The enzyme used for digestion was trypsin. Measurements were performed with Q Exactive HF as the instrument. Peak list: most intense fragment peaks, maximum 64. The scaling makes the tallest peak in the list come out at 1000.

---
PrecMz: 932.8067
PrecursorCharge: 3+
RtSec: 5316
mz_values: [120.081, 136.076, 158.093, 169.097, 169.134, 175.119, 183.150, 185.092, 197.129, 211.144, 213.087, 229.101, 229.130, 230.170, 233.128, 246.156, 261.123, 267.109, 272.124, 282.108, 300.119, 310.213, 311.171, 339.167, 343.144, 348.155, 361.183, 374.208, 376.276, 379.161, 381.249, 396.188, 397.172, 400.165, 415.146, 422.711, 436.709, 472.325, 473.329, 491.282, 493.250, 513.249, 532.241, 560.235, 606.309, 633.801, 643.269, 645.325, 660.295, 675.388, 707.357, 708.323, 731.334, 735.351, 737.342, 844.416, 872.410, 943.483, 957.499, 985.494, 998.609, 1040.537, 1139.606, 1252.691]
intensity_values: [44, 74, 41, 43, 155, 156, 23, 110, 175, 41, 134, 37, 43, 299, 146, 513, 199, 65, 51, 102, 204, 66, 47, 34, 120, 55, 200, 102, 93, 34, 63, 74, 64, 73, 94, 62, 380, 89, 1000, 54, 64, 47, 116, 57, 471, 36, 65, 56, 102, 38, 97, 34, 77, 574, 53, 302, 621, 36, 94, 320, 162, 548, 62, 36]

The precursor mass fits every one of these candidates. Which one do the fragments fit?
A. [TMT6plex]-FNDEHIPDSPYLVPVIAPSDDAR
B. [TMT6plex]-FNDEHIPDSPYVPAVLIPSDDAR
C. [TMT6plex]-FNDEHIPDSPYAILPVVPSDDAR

Candidate A. Count of matched b and y ions: 18 for A, 12 for B and 12 for C.

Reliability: high
Annotated peaks: 175.119 -> y1 | 246.156 -> y2 | 361.183 -> y3 | 660.295 -> y6 | 731.334 -> y7 | 844.416 -> y8 | 422.711 -> y8++ | 943.483 -> y9 | 1040.537 -> y10 | 1139.606 -> y11 | 1252.691 -> y12 | 491.282 -> b2 | 606.309 -> b3 | 735.351 -> b4 | 872.410 -> b5 | 436.709 -> b5++ | 985.494 -> b6 | 493.250 -> b6++ | 158.093 -> y1-NH3 | 229.130 -> y2-NH3 | 643.269 -> y6-NH3 | 633.801 -> b9-H2O++ | 707.357 -> a4 | 957.499 -> a6 | 169.097 -> AP internal | 169.134 -> VP-CO internal | 183.150 -> IP-CO internal | 185.092 -> SP internal | 197.129 -> VP internal | 211.144 -> IP internal | 213.087 -> PD internal | 233.128 -> PY-CO internal | 261.123 -> PY internal | 267.109 -> EH internal | 282.108 -> PDS-H2O internal | 300.119 -> PDS internal | 310.213 -> LVP internal | 348.155 -> SPY internal | 374.208 -> PYL internal | 381.249 -> PVIA internal | 397.172 -> PDSP internal | 415.146 -> PSDD internal | 560.235 -> PDSPY internal | 120.081 -> Imm-F | 136.076 -> Imm-Y | 230.170 -> intact tag